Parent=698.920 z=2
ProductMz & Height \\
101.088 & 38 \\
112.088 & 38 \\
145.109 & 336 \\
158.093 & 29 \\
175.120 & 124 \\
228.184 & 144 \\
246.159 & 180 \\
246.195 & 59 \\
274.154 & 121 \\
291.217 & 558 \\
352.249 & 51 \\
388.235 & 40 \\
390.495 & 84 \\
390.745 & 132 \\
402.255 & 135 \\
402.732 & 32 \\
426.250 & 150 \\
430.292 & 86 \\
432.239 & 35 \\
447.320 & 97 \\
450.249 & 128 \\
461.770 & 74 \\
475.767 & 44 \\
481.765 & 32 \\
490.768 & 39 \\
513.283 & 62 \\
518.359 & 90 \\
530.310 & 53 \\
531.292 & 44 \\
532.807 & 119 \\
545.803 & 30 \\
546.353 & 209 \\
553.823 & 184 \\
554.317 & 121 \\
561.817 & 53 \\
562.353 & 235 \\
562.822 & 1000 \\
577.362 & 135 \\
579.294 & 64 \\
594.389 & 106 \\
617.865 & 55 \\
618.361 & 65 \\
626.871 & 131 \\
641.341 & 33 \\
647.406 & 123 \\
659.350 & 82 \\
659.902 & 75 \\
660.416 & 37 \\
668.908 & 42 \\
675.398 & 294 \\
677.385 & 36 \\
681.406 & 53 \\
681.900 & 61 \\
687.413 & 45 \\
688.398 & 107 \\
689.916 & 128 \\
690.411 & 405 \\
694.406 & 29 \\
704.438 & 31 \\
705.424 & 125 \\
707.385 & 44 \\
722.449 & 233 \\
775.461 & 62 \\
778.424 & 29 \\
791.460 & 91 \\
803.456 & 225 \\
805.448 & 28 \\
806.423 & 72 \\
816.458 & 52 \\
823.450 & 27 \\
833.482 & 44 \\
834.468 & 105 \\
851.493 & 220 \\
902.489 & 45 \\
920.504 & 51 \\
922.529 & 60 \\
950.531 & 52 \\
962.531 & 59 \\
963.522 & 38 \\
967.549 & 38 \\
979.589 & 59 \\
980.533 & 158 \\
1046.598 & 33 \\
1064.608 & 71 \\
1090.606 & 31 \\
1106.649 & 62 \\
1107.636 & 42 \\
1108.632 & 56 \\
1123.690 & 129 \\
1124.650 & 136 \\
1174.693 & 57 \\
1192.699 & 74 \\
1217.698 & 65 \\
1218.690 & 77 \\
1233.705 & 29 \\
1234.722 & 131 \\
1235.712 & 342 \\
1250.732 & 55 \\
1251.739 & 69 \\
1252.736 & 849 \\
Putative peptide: (itraq4)-EK(itraq4)EQFRK(itraq4) 99%
Mods: an iTRAQ 4-plex tag on the N-terminus, an iTRAQ 4-plex tag on K2 and an iTRAQ 4-plex tag on K7
Explained intensity: 43%
Backbone bonds with an ion: 6 of 6
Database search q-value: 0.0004
Source protein: Heterogeneous nuclear ribonucleoproteins A2/B1 (HNRNPA2B1, P22626)
Protein positions: 16-22
Assigned peaks:
y1: 291.22
prec-NH3²⁺: 690.41
cleaved tag: 145.11
b3: 675.40
y6²⁺: 562.35
y4: 722.45
b4: 803.46
y5: 851.49
b2: 546.35
b6²⁺: 553.82
a1: 246.16
y5²⁺: 426.25
y3-NH3: 577.36
y6: 1123.69
prec-H2O²⁺: 689.92
y4-NH3: 705.42
a3: 647.41
b1: 274.15
y3: 594.39
y5-NH3: 834.47
y2: 447.32
a2: 518.36
y2-NH3: 430.29
a4: 775.46
a5: 922.53
int(K(itraq4)EQ): 530.31
b5: 950.53
y5-H2O: 833.48
b5²⁺: 475.77
imm. R-NH3: 112.09
int(QFR): 432.24
y4-H2O: 704.44

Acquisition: The biological material was derived from Homo sapiens. Quantitative proteomics comparing a metastatic clone of the colorectal cancer cell line HCT116 with its non-metastatic parent clone. Samples were iTRAQ 4-plex labelled (metastatic: 116/117. Experimental condition: strain: HCT116; material: cells; health: colorectal cancer; itraq mix: metastatic clone (116, 117) vs non-metastatic parent clone (114, 115). Proteolytic enzyme: trypsin. Instrument used: LTQ Orbitrap Velos.